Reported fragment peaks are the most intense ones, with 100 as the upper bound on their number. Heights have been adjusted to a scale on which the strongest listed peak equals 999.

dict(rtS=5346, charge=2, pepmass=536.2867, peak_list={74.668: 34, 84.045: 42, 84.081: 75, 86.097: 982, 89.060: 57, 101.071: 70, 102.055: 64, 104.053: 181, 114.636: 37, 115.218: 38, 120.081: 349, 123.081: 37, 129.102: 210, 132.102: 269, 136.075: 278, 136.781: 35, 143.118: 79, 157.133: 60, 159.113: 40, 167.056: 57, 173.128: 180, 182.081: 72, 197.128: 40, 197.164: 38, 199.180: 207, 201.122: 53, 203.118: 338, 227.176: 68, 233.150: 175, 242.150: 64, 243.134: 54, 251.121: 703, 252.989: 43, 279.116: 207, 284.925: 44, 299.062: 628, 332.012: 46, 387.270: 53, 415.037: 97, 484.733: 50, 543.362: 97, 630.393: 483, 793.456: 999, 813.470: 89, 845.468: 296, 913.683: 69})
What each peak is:
mz,ion
387.270,y3 +LRV
543.362,y5 +GV
630.393,y6 +S
793.456,y7 +Y
279.116,b2 +FM
251.121,a2
86.097,imm. L/I
104.053,imm. M
120.081,imm. F
136.075,imm. Y
Sequences that fit:
- FMYSGVLRV: fairly confident
Modified residues: none
Monoisotopic mass: 1070.5583 Da
Intensity explained: 53%
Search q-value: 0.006
Protein: Zinc finger and BTB domain-containing protein 20 (ZBTB20, Q9HC78)
Taxon: Homo sapiens
Residues the ladder does not order: F1-M2, G5-V6, L7-V9

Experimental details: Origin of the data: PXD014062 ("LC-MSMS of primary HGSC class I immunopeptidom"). The specimen is from Homo sapiens. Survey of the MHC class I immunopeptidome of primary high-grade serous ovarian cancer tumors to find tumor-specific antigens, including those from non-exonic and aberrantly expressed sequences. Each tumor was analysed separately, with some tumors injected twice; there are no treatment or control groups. Experimental condition: material: ovarian tumor tissue; clinical group: high-grade serous ovarian carcinoma; extract: MHC class I immunoprecipitated peptides (W6/32). Protease: none. Data acquired on Q Exactive HF.